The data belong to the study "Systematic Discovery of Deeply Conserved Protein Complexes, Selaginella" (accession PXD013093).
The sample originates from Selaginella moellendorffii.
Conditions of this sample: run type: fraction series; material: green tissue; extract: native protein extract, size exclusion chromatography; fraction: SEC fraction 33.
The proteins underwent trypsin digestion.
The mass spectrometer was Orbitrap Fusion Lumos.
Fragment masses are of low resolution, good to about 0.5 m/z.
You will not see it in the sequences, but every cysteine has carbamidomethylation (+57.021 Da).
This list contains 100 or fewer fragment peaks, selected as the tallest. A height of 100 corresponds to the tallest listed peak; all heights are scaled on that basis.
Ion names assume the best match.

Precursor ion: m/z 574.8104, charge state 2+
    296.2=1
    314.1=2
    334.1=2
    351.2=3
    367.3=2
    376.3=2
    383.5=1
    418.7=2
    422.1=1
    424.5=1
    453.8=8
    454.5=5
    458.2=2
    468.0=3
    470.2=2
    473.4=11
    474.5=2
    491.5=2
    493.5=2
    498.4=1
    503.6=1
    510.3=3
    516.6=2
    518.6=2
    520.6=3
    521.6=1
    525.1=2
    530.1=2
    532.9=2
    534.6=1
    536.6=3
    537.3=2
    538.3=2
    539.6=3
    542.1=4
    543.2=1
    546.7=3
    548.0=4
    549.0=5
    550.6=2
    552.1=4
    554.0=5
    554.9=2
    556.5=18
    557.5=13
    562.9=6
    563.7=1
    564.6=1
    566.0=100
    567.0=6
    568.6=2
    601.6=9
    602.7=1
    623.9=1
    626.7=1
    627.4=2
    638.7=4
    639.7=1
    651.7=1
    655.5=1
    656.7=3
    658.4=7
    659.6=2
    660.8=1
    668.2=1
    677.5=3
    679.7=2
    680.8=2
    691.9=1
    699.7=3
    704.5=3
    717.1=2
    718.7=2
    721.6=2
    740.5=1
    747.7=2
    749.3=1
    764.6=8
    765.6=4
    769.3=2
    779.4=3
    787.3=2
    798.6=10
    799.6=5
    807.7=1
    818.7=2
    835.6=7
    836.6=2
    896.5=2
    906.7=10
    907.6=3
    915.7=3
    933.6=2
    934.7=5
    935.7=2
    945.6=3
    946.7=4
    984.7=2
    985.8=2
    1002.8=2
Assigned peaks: 566.0 (precursor-H2O^2) | 906.7 (y8) | 601.6 (y5) | 764.6 (y6) | 835.6 (y7) | 454.5 (y4) | 765.6 (y6+i) | 677.5 (b6-H2O) | 907.6 (y8+i) | 367.3 (b4-H2O) | 836.6 (y7+i) | 602.7 (y5+i)
Putative IDs: {"ELAAYFAHVK": "99%"}
Mods: none; Formula: C55H81N13O14; Explained intensity: 38%; Residues whose order the peaks leave open: E1-L2, A7-K10